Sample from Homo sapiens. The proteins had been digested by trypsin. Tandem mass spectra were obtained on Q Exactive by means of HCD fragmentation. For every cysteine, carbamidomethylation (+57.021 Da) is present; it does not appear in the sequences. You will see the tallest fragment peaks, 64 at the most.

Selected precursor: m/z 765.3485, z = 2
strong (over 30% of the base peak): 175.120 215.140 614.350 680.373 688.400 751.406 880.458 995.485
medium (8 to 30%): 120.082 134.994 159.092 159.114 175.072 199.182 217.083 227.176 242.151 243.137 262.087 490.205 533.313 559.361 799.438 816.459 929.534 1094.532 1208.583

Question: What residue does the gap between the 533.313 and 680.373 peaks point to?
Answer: A difference of 147.060 is observed; it matches phenylalanine (F), residue mass 147.068.

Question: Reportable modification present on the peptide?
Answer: Yes. Modification entry: oxidation on M3.

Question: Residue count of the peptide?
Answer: It has 14 residues.

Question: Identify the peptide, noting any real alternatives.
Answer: SSM(+15.99)NVDEAFSSLAR
Chance of being right: 99%
Alternative assignments: none found

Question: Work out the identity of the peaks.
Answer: 175.12 y1 | 533.31 y5 | 680.37 y6 | 751.41 y7 | 880.46 y8 | 995.49 y9 | 1094.53 y10 | 1208.58 y11 | 175.07 b2 | 262.09 internal M(+15.99)N | 120.08 F immonium